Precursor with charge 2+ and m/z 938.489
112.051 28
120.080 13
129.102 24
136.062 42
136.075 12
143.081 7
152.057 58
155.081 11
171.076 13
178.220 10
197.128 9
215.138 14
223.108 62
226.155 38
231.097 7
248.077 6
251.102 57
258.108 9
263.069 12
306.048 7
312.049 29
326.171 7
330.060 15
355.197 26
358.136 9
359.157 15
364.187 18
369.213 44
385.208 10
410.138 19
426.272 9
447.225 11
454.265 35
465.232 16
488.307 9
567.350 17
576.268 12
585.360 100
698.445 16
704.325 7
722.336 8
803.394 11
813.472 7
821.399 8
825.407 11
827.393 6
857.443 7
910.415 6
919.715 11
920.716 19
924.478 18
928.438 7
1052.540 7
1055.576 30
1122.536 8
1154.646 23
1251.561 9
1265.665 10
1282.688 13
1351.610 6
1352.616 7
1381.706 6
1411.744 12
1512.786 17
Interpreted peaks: 488.31 y4; 585.36 y5 +P; 698.45 y6 +L; 813.47 y7 +D; 1055.58 y9 +NQ; 1154.65 y10 +V; 1411.74 y12 +EQ; 1512.79 y13 +T; 251.10 b2 +SY; 364.19 b3 +L; 465.23 b4 +T; 722.34 b6 +EQ; 821.40 b7 +V; 567.35 y5-H2O; 1265.67 y11-NH3; 447.23 b4-H2O; 576.27 b5-H2O; 704.33 b6-H2O; 803.39 b7-H2O; 223.11 a2; 197.13 internal LT-H2O; 215.14 internal LT; 226.16 internal PK; 231.10 internal TE; 258.11 internal EQ; 326.17 internal DLP; 355.20 internal PKE; 358.14 internal NQD; 359.16 internal TEQ; 454.27 internal DLPK; 136.08 imm(Y)
Proposed sequence: SYLTEQVNQDLPKEVL
Estimated probability: 99%
Runners-up: none in contention
Share of listed intensity explained: 56% | Bonds covered: 9 of 15 | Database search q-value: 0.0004 | Species: Homo sapiens | Neutral mass: 1874.963 Da | Order taken from the database: S1-Y2, E5-Q6, N8-Q9, K13-L16

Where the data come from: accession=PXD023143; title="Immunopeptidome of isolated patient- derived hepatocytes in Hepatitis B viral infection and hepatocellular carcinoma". In terms of species, the sample is from Homo sapiens. Which protease was used? None; the peptides were measured undigested. Measured on Orbitrap Fusion Lumos (HCD).